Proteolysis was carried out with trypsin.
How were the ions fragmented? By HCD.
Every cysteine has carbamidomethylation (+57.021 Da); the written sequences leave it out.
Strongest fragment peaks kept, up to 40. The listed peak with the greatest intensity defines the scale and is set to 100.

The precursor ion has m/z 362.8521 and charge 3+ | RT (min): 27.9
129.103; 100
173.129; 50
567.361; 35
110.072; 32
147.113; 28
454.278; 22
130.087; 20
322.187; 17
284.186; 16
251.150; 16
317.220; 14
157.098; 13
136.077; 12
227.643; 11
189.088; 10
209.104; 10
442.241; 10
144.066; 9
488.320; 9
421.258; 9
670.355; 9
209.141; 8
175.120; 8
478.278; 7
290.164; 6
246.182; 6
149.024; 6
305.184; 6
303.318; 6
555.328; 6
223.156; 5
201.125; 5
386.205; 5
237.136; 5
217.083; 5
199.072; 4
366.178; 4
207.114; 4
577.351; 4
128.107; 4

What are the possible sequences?
TVDTDIHSAK - firm

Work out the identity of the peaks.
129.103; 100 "y1-H2O+"
173.129; 50 "a2+"
567.361; 35 "n/a"
110.072; 32 "H immonium"
147.113; 28 "y1+"
454.278; 22 "n/a"
130.087; 20 "y1-NH3+"
322.187; 17 "n/a"
284.186; 16 "n/a"
251.150; 16 "n/a"
317.220; 14 "n/a"
157.098; 13 "n/a"
136.077; 12 "n/a"
227.643; 11 "n/a"
189.088; 10 "n/a"
209.104; 10 "n/a"
442.241; 10 "y4+"
144.066; 9 "n/a"
488.320; 9 "n/a"
421.258; 9 "n/a"
670.355; 9 "y6+"
209.141; 8 "n/a"
175.120; 8 "n/a"
478.278; 7 "n/a"
290.164; 6 "n/a"
246.182; 6 "n/a"
149.024; 6 "n/a"
305.184; 6 "y3+"
303.318; 6 "n/a"
555.328; 6 "y5+"
223.156; 5 "n/a"
201.125; 5 "b2+"
386.205; 5 "y7++"
237.136; 5 "n/a"
217.083; 5 "n/a"
199.072; 4 "n/a"
366.178; 4 "internal DIH"
207.114; 4 "n/a"
577.351; 4 "n/a"
128.107; 4 "n/a"

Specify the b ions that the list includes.
b2.

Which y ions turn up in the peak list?
y1, y3, y4, y5, y6 and y7.

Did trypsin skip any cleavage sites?
No missed cleavages.

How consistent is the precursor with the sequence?
The m/z should be 362.8524 in theory, so the error is -0.8 ppm.